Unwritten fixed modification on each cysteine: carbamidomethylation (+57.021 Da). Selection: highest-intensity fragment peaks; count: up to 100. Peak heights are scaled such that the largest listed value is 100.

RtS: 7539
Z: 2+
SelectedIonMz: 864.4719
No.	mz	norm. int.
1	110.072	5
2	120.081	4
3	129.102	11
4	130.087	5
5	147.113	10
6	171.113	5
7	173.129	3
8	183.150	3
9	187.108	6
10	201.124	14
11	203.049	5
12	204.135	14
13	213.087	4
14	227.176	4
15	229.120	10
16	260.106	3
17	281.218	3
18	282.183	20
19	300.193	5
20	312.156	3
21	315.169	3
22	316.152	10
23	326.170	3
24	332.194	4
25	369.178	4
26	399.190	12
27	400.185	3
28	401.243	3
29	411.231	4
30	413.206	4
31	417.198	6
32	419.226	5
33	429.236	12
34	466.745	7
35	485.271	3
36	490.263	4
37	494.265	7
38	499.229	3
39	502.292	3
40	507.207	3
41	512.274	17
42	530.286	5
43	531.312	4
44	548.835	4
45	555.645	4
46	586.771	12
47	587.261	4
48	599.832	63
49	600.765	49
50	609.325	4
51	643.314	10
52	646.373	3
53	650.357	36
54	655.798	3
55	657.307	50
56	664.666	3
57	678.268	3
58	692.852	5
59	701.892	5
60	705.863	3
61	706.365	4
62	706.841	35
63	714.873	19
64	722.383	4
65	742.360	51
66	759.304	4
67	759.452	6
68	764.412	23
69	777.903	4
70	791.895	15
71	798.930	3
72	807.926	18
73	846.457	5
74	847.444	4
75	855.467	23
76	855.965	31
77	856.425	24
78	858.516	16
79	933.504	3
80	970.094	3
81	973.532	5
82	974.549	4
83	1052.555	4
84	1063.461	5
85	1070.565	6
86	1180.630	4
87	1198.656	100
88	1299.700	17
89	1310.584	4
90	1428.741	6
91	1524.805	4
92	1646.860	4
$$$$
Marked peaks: y(1) (147.11); y(2) (204.14); y(3) (332.19); y(4) (419.23); y(5) (490.26); y(7) (759.45); y(8) (858.52); y(11) (1198.66); y(11)²⁺ (599.83); y(12) (1299.70); y(12)²⁺ (650.36); y(13) (1428.74); y(13)²⁺ (714.87); y(14)²⁺ (764.41); y(15)²⁺ (807.93); b(2) (201.12); b(3) (300.19); b(4) (429.24); b(5) (530.29); b(14) (1524.81); y(1)-H2O (129.10); y(1)-NH3 (130.09); y(2)-NH3 (187.11); y(3)-NH3 (315.17); y(13)-NH3²⁺ (706.37); y(15)-H2O²⁺ (798.93); b(3)-H2O (282.18); b(5)-H2O (512.27); b(6)-H2O (609.33); a(2) (173.13); a(4) (401.24); a(5) (502.29); p-H2O²⁺ (855.47); p-NH3²⁺ (855.97); int(VE) (229.12); int(SVE) (316.15); int(SVET) (417.20)
Peptide call: ISVETPQDVLRASQGK (0.99)
Theoretical neutral mass: 1726.9214 Da
Error: +4.6 ppm
Cleavages seen: 12 of 15
Protein match: Cell surface A33 antigen (GPA33, Q99795)
Organism: Homo sapiens
Measured neutral mass: 1726.929 Da
Residues the ladder does not order: P6-D8, L10-R11

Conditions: Sample organism: Homo sapiens. Sample details: material: colorectal tissue, microdissected cells (FFPE); clinical group: adenoma. Peptides were fragmented with HCD.